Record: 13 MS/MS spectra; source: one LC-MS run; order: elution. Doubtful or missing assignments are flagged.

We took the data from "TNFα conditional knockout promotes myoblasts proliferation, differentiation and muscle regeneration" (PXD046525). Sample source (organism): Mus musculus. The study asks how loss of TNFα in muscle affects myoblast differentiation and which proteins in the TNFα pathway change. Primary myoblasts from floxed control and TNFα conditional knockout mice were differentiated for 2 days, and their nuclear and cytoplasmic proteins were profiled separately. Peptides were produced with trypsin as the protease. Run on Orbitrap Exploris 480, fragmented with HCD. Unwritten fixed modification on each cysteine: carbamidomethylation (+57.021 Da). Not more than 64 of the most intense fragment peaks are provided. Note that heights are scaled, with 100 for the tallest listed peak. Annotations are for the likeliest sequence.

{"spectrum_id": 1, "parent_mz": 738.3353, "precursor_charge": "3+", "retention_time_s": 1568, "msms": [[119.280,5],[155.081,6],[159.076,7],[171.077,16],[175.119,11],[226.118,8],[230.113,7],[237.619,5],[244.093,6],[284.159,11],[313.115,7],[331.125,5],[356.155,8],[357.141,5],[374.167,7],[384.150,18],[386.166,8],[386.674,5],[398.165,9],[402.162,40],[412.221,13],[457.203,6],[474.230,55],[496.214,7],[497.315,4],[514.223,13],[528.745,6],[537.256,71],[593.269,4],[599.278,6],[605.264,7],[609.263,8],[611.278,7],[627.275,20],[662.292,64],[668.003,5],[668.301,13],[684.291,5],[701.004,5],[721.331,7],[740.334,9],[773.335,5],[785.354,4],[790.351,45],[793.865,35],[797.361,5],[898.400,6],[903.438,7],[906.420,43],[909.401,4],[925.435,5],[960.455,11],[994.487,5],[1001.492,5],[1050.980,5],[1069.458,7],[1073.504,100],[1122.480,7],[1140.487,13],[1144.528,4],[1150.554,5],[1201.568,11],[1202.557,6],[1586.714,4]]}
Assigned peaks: 155.081 = PG internal, 159.076 = TG internal, 171.077 = P(+15.99)G internal, 175.119 = y1, 226.118 = GAP internal, 230.113 = TGA internal, 237.619 = y4++, 284.159 = P(+15.99)GL internal, 313.115 = b4-H2O, 331.125 = b4, 374.167 = a5, 384.150 = b5-H2O, 386.166 = P(+15.99)GSQ internal, 386.674 = y7-H2O++, 402.162 = b5, 412.221 = P(+15.99)GLQ internal, 457.203 = y4-NH3, 474.230 = y4, 514.223 = P(+15.99)GSQGA internal, 528.745 = y10-NH3++, 537.256 = y10++, 599.278 = a8, 605.264 = y5, 609.263 = b8-H2O, 627.275 = b8, 662.292 = y6, 785.354 = y16-NH3++, 790.351 = y7, 793.865 = y16++, 903.438 = y8, 906.420 = y19++, 960.455 = y9, 1069.458 = b13, 1073.504 = y10, 1122.480 = b14-H2O, 1140.487 = b14, 1144.528 = y11, 1201.568 = y12, 1586.714 = y16
Best match: GDTGAPGAP(+15.99)GSQGAP(+15.99)GLQGMP(+15.99)GER
How sure: 70%
Other contenders: none close

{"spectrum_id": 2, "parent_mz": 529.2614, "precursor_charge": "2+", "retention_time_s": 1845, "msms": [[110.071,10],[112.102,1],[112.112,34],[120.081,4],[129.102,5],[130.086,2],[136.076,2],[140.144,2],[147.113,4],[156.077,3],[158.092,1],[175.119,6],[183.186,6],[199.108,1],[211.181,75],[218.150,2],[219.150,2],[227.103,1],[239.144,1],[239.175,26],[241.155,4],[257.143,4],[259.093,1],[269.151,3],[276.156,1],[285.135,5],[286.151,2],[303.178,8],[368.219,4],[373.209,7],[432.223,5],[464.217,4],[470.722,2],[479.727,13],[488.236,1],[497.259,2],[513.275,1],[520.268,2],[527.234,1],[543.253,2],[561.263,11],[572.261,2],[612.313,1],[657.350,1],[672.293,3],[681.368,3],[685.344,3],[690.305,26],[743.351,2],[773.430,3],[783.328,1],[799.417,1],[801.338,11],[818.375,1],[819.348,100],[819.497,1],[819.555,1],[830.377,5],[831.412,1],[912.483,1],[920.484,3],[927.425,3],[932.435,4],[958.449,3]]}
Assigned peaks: 158.092 = y1-NH3, 175.119 = y1, 211.181 = a2, 239.175 = b2, 259.093 = EE internal, 286.151 = y2-NH3, 303.178 = y2, 368.219 = b3, 432.223 = y3, 497.259 = b4, 543.253 = y4-H2O, 561.263 = y4, 672.293 = y5-H2O, 690.305 = y5, 801.338 = y6-H2O, 819.348 = y6, 932.435 = y7
Best match: (+26.02)-VLEEEEQR
How sure: 80%
Other contenders: none close

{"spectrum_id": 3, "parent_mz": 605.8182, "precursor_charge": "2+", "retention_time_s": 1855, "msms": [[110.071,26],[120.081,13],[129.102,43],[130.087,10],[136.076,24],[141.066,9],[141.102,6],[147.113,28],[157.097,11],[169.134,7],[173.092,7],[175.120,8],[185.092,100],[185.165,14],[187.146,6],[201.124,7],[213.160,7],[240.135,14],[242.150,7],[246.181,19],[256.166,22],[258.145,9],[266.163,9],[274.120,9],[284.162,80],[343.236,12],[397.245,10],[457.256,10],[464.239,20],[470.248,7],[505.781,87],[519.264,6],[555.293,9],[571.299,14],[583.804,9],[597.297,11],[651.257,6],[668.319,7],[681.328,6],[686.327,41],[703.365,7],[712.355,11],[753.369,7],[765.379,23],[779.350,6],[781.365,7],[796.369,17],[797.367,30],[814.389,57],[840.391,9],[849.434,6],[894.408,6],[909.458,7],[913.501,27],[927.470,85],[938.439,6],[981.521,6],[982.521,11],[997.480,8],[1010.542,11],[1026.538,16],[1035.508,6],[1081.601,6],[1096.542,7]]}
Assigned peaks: 110.071 = immonium H, 129.102 = y1-H2O, 130.087 = y1-NH3, 147.113 = y1, 157.097 = a2, 185.092 = b2, 185.165 = VI-CO internal, 213.160 = VI internal, 242.150 = IQ internal, 256.166 = a3, 266.163 = y2-H2O, 284.162 = b3, 397.245 = b4, 464.239 = y7++, 470.248 = y3, 571.299 = y4, 597.297 = p-NH3++, 668.319 = y5-H2O, 686.327 = y5, 796.369 = y6-H2O, 797.367 = y6-NH3, 814.389 = y6, 1026.538 = y8
Best match: (+26.02)-TGVIQDTWHK
How sure: 80%
Other contenders: none close

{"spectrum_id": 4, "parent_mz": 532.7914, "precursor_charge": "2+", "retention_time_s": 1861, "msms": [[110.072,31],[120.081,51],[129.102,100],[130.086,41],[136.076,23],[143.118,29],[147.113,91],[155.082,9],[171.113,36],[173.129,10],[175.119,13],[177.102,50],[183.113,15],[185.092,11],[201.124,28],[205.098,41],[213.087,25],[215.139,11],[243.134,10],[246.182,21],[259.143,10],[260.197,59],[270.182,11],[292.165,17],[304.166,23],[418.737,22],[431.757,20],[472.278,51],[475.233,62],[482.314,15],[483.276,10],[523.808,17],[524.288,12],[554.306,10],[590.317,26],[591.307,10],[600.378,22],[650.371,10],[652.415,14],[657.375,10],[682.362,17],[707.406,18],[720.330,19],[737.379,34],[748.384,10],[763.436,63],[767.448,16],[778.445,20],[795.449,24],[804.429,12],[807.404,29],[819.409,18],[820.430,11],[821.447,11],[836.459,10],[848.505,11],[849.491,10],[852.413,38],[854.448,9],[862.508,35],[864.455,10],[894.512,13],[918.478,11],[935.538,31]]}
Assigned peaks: 110.072 = immonium H, 129.102 = y1-H2O, 130.086 = y1-NH3, 147.113 = y1, 201.124 = a2, 246.182 = y2, 418.737 = y8++, 482.314 = y4, 652.415 = y6, 720.330 = b7, 767.448 = y7, 819.409 = b8, 836.459 = y8, 918.478 = b9
Best match: DLS(-18.01)DGIHVVK
How sure: 80%
Other contenders: DLSD(-18.01)GIHVVK (5%)
Too few site-determining ions to place the modification firmly.

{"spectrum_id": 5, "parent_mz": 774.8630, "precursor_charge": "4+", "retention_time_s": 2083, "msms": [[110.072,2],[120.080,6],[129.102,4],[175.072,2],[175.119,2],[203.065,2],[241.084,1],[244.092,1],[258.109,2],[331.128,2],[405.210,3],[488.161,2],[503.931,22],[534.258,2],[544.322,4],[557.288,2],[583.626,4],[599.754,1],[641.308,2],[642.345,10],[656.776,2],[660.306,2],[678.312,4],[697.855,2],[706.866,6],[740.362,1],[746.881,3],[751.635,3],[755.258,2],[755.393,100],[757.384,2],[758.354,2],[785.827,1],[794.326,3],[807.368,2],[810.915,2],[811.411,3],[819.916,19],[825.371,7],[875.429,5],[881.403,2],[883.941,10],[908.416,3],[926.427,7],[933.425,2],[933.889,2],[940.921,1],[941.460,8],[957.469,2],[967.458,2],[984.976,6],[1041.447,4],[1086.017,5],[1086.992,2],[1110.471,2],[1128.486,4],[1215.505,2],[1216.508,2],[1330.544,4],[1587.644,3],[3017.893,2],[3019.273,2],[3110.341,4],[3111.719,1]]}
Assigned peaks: 120.080 = immonium F, 175.072 = SS internal, 175.119 = y1, 203.065 = N(+0.98)S internal, 244.092 = DQ internal, 258.109 = QE internal, 331.128 = SDQ internal, 405.210 = b3, 503.931 = y15+++, 534.258 = b4, 544.322 = y5, 557.288 = y11++, 599.754 = b11-NH3++, 642.345 = y13++, 656.776 = b12-H2O++, 660.306 = b6-H2O, 678.312 = b6, 697.855 = y14-H2O++, 706.866 = y14++, 746.881 = y15-NH3++, 755.393 = y15++, 785.827 = b14-NH3++, 794.326 = b14++, 807.368 = b7-H2O, 810.915 = y16-H2O++, 811.411 = y16-NH3++, 819.916 = y16++, 825.371 = b7, 875.429 = y17-NH3++, 883.941 = y17++, 908.416 = b8-H2O, 926.427 = b8, 941.460 = y18++, 957.469 = y10, 984.976 = y19++, 1041.447 = b9, 1086.017 = y21++, 1110.471 = b10-H2O, 1128.486 = b10, 1215.505 = b11, 1216.508 = b11 isotope, 1330.544 = b12, 1587.644 = b14
Best match: KFEEGSFTN(+0.98)SSDQEPEGLRPSGGDVQAAR
How sure: 99%
Other contenders: none close
Calculated monoisotopic mass: 3095.4068 Da
Precursor error: +5.2 ppm
Cleavages seen: 17 of 28
Residues whose order the peaks leave open: K1-E3, G5-S6, G17-L18, P20-D24, V25-A28

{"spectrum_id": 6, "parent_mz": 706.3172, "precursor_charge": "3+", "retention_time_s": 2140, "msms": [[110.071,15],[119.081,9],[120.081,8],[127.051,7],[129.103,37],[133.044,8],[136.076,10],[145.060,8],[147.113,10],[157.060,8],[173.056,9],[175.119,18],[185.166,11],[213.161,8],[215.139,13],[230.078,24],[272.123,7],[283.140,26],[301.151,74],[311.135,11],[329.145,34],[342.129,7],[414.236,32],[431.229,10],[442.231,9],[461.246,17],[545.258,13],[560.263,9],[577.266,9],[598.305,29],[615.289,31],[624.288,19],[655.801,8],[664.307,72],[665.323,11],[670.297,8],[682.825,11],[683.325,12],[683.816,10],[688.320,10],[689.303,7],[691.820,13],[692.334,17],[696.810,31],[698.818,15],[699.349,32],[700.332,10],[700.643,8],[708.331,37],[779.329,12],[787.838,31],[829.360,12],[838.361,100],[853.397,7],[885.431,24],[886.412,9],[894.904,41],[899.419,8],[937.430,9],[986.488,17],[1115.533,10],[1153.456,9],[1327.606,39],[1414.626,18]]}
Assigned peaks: 110.071 = immonium H, 133.044 = immonium C(cam), 145.060 = a2, 173.056 = b2, 175.119 = y1, 185.166 = VI-CO internal, 213.161 = VI internal, 215.139 = IT internal, 230.078 = b3, 272.123 = N(+0.98)GV internal, 301.151 = a4, 311.135 = b4-H2O, 329.145 = b4, 342.129 = PDE internal, 414.236 = a5, 442.231 = b5, 461.246 = y4, 598.305 = y5, 655.801 = y11-NH3++, 664.307 = y11++, 698.818 = y12-H2O++, 699.349 = y6, 700.643 = p-NH3+++, 779.329 = y13-NH3++, 787.838 = y13++, 829.360 = y14-H2O++, 838.361 = y14++, 885.431 = y7, 894.904 = y15++, 986.488 = y8, 1115.533 = y9, 1327.606 = y11, 1414.626 = y12
Best match: GN(+0.98)GVITCSPDETWTHTNAR
How sure: 98%
Other contenders: none close
Calculated monoisotopic mass: 2115.9280 Da
Precursor error: +0.8 ppm
Cleavages seen: 14 of 18
Residues whose order the peaks leave open: G1-N2, P9-D10, T16-A18

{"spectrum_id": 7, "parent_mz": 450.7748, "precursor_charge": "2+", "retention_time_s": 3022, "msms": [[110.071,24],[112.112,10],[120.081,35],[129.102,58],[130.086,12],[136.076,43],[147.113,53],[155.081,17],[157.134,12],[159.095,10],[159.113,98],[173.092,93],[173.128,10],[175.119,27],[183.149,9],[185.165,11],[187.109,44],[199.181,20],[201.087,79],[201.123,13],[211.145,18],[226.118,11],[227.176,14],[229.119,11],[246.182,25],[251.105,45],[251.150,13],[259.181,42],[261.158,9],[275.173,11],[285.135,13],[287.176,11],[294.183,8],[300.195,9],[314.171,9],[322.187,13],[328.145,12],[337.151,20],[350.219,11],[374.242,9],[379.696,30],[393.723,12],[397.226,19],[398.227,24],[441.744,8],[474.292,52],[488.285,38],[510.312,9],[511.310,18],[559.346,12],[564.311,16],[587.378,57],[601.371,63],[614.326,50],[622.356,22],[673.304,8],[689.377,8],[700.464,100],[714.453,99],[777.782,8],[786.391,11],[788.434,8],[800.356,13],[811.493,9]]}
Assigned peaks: 129.102 = y1-H2O, 130.086 = y1-NH3, 147.113 = y1, 173.092 = a2, 201.087 = b2, 246.182 = y2, 314.171 = b3, 474.292 = y4, 587.378 = y5, 700.464 = y6, 811.493 = y7-H2O
Best match: AEILN(+0.98)LVK
How sure: 95%
Other contenders: none close
Calculated monoisotopic mass: 899.5328 Da
Precursor error: +2.5 ppm
Cleavages seen: 5 of 7
Residues whose order the peaks leave open: A1-E2, N5-L6

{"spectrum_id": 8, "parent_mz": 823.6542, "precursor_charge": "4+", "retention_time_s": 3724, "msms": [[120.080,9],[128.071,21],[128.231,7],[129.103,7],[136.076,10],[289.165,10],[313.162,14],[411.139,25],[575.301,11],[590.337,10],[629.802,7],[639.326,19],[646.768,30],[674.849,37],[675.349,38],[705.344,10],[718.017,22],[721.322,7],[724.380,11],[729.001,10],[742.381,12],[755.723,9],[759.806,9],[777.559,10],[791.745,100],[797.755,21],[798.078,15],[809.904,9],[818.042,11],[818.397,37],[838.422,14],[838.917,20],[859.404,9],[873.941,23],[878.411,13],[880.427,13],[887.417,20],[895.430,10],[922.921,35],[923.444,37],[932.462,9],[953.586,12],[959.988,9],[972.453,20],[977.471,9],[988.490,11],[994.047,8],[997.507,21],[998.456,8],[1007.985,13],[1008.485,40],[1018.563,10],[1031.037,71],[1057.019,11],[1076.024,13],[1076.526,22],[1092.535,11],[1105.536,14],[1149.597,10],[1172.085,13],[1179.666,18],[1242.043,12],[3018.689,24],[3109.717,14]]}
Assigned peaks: 136.076 = immonium Y, 289.165 = y2, 575.301 = b10++, 639.326 = b11++, 674.849 = b12++, 675.349 = b12++ isotope, 724.380 = b13++, 742.381 = y6, 809.904 = y15-H3PO4++, 838.422 = y16-H3PO4++, 838.917 = y16-H3PO4++ isotope, 873.941 = y17-H3PO4++, 878.411 = y16-H2O++, 887.417 = y16++, 922.921 = y17++, 972.453 = y18++, 997.507 = y9, 1007.985 = y19++, 1018.563 = b9, 1149.597 = b10
Best match: IHIHLGSPYMQAVAGPMRPAS(+79.97)PSAPLQDNR
How sure: 80%
Other contenders: none close

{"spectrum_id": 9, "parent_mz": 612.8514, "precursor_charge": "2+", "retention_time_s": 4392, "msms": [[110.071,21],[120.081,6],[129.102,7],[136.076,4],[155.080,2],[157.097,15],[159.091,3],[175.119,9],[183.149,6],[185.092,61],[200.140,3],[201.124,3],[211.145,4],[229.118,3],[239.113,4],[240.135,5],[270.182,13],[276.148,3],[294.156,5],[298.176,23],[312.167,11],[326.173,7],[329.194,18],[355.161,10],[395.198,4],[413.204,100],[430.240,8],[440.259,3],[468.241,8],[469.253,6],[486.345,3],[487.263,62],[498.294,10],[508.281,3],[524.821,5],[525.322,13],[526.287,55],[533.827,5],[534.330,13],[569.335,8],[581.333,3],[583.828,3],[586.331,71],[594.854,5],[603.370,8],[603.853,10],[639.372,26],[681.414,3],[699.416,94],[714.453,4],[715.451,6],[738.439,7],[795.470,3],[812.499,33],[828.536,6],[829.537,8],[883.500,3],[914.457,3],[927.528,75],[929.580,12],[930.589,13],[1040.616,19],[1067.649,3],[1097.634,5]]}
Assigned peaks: 157.097 = a2, 175.119 = y1, 185.092 = b2, 270.182 = a3, 298.176 = b3, 326.173 = LDP internal, 395.198 = b4-H2O, 413.204 = b4, 469.253 = b9++, 603.853 = p-H2O++, 715.451 = y6, 795.470 = y7-NH3, 812.499 = y7, 927.528 = y8, 1040.616 = y9
Best match: (+26.02)-GTLDPVEKALR
How sure: 70%
Other contenders: none close

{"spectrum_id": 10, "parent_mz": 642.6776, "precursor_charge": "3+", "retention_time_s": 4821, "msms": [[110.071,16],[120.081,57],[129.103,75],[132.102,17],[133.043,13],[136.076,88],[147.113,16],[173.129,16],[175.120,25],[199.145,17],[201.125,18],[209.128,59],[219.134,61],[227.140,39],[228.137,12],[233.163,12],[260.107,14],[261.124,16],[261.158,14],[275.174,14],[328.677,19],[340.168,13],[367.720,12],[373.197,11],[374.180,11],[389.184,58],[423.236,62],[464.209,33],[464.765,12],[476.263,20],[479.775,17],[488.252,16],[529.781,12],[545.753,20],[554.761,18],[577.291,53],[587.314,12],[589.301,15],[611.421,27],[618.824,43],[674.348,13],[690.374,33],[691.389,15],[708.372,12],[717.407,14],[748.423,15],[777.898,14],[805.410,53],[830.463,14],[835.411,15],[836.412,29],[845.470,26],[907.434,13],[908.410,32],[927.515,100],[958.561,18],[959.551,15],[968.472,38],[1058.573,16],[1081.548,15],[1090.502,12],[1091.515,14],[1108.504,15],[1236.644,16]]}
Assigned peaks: 110.071 = immonium H, 136.076 = immonium Y, 175.120 = y1, 423.236 = b8++, 464.209 = y4, 476.263 = b5, 479.775 = b9++, 577.291 = y5, 618.824 = b11++, 690.374 = y6, 717.407 = b7, 805.410 = y7, 845.470 = b8, 958.561 = b9, 968.472 = y8, 1081.548 = y9, 1236.644 = b11
Best match: PGLAHIQQLYDLLSSDR
How sure: 99%
Other contenders: none close
Calculated monoisotopic mass: 1925.0007 Da
Precursor error: +5.3 ppm
Cleavages seen: 9 of 16
Peptide ends: one end was not made by the enzyme
Residues whose order the peaks leave open: P1-H5, I6-Q7, S14-D16

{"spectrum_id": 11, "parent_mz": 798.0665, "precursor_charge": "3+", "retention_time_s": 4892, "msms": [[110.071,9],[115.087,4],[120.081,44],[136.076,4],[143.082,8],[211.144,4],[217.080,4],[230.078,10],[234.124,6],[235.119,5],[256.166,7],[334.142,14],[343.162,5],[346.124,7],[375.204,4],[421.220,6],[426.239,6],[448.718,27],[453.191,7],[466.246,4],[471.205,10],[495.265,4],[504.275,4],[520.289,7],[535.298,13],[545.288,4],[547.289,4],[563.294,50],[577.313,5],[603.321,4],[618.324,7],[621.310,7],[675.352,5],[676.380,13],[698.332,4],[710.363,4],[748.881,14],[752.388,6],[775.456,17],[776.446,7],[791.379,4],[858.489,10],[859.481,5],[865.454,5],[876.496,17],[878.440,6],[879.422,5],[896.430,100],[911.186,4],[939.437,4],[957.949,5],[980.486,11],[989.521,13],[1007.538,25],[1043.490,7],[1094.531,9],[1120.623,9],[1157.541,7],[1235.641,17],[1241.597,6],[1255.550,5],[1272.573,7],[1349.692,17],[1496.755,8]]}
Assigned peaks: 110.071 = immonium H, 115.087 = a2, 120.081 = immonium F, 143.082 = b2, 211.144 = LP internal, 230.078 = DN internal, 235.119 = HP internal, 256.166 = b3, 334.142 = y3, 343.162 = LDN internal, 421.220 = PSHV internal, 426.239 = PTNL internal, 448.718 = y8++, 453.191 = y4-H2O, 471.205 = y4, 495.265 = b10-H2O++, 504.275 = b10++, 520.289 = PSHVV internal, 563.294 = PTNLH internal, 577.313 = b6, 618.324 = b12++, 675.352 = b13++, 676.380 = b7, 698.332 = y6, 748.881 = b14++, 775.456 = b8, 858.489 = b9-H2O, 876.496 = b9, 896.430 = y8, 989.521 = b10-H2O, 1007.538 = b10, 1043.490 = y9, 1120.623 = b11, 1157.541 = y10, 1235.641 = b12, 1255.550 = y11-NH3, 1272.573 = y11, 1349.692 = b13, 1496.755 = b14
Best match: AALPSHVVTMLDNFPTNLHPMS
How sure: 99%
Other contenders: none close
Calculated monoisotopic mass: 2391.1715 Da
Precursor error: +2.6 ppm
Cleavages seen: 14 of 21
Peptide ends: one end was not made by the enzyme
Residues whose order the peaks leave open: P4-H6, P15-T16, N17-L18, P20-S22

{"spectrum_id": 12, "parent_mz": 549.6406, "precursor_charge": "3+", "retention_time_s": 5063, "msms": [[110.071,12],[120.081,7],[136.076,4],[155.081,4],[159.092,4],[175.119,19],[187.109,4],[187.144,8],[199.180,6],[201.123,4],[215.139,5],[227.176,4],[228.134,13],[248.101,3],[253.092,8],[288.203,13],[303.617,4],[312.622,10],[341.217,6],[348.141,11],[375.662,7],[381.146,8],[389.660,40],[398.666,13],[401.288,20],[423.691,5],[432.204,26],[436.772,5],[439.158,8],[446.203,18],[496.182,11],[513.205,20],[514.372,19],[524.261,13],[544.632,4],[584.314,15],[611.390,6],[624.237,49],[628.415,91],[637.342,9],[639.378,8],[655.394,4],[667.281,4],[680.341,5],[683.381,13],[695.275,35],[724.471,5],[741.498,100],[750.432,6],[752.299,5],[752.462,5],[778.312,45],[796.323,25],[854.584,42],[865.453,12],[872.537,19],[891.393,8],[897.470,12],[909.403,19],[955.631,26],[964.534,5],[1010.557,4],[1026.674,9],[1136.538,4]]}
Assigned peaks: 136.076 = immonium Y, 159.092 = immonium W, 175.119 = y1, 524.261 = y3, 584.314 = b4, 637.342 = y4, 683.381 = b5, 750.432 = y5, 865.453 = y6, 897.470 = b7, 964.534 = y7, 1010.557 = b8
Best match: (+26.02)-WKDKVVDLLYWR
How sure: 40%
Other contenders: none close

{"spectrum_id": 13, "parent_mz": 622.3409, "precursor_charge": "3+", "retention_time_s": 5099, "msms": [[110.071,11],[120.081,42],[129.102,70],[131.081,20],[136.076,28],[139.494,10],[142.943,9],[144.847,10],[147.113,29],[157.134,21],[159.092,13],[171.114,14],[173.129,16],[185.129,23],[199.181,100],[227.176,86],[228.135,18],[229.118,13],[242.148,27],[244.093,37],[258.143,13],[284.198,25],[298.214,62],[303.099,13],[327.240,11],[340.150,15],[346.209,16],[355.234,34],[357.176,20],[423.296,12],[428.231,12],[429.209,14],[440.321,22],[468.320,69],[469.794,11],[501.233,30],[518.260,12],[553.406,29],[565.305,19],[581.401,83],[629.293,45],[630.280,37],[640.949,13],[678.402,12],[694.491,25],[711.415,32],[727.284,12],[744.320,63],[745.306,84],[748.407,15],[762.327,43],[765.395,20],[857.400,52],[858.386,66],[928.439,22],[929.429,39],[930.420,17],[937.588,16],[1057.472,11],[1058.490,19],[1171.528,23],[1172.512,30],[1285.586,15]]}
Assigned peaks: 129.102 = y1-H2O, 147.113 = y1, 157.134 = LA-CO internal, 171.114 = IG internal, 185.129 = LA internal, 199.181 = a2, 227.176 = b2, 228.135 = IN internal, 229.118 = LD internal, 244.093 = NE internal, 258.143 = y2-NH3, 284.198 = IGL internal, 298.214 = b3, 340.150 = LDE(-18.01) internal, 346.209 = y3, 355.234 = LAIG internal, 357.176 = INE internal, 429.209 = y8++, 468.320 = b5, 501.233 = y5-NH3, 518.260 = y5, 553.406 = a6, 581.401 = b6, 629.293 = y6, 694.491 = b7, 727.284 = y7-NH3, 744.320 = y7, 857.400 = y8, 928.439 = y9, 937.588 = b9, 1057.472 = y10, 1171.528 = y11
Best match: ILAIGLINEALDE(-18.01)GDAQK
How sure: 75%
Other contenders: ILAIGLINEALD(-18.01)EGDAQK (10%); ILAIGLINEALDEGD(-18.01)AQK (5%)
Too few site-determining ions to place the modification firmly.